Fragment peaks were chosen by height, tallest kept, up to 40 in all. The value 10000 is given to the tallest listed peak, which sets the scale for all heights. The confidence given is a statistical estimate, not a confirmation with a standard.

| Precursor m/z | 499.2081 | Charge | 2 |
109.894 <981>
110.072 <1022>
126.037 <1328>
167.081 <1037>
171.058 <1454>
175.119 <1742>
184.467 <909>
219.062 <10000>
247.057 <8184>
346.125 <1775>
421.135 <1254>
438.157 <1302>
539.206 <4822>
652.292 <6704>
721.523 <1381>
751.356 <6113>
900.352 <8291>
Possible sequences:
  PC[Methylthio]VLTNC[Methylthio]R - very high
Mods: methylthio (MMTS) blocking on C2 and methylthio (MMTS) blocking on C7
Precursor error: +0.3 ppm
Share of listed intensity explained: 86%
Bond coverage: 6 of 7
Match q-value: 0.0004
Source protein: 4-trimethylaminobutyraldehyde dehydrogenase (ALDH9A1, P49189)
Residues: 375-382
Protein's organism: Homo sapiens
Observed mass: 996.402 Da
Residues whose order the peaks leave open: N6-C7
Peak labels:
y_1	175.12
y_3	438.16
y_4	539.21
y_5	652.29
y_6	751.36
y_7	900.35
b_2	247.06
b_3	346.13
y_3-NH3	421.14
a_2	219.06

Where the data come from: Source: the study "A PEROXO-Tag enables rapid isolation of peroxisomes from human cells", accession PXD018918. Derived from Homo sapiens. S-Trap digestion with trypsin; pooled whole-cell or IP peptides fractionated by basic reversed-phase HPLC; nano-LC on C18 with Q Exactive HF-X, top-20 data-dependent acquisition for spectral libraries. Recorded for this sample: strain: HEK293T; material: whole-cell lysate; extract: none (whole-cell digest); pool: Control-PEROXO and HA-PEROXO cells combined, high pH fractionated. The protease here was trypsin. Acquisition was done on Q Exactive HF-X.